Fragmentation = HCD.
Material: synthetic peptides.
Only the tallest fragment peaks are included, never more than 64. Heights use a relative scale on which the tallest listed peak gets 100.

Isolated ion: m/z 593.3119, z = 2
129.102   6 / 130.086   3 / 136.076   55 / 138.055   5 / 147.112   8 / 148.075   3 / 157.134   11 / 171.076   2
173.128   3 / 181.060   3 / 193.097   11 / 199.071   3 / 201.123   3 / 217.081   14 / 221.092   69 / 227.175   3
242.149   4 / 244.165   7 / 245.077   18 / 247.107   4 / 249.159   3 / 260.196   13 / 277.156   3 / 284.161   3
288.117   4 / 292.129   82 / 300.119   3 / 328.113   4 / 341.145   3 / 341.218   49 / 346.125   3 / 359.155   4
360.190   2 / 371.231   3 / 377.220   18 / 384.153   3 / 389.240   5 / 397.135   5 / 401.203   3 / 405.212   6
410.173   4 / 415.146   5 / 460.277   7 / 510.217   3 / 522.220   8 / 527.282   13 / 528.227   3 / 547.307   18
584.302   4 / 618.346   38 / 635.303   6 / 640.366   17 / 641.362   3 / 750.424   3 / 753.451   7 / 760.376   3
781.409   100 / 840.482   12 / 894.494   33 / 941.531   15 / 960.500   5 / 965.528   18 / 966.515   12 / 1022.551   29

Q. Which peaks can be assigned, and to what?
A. 147.112: y1, 260.196: y2, 389.240: y3, 460.277: y4, 547.307: y5, 618.346: y6, 781.409: y7, 894.494: y8, 965.528: y9, 1022.551: y10, 221.092: b2, 292.129: b3, 405.212: b4, 129.102: y1-H2O, 130.086: y1-NH3, 371.231: y3-H2O, 193.097: a2, 377.220: a4, 584.302: precursor-H2O 2+, 242.149: int. GAI, 249.159: int. IY-CO, 277.156: int. IY, 288.117: int. SAE, 359.155: int. ASAE, 401.203: int. SAEL, 136.076: Imm-Y

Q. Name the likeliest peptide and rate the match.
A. YGAIYASAELK
Confidence: very strong, 99%

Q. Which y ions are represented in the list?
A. y1, y2, y3, y4, y5, y6, y7, y8, y9 and y10.

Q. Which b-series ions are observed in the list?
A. b2, b3 and b4.

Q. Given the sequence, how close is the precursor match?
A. Using the theoretical m/z of 593.3111, one obtains an error of +1.3 ppm.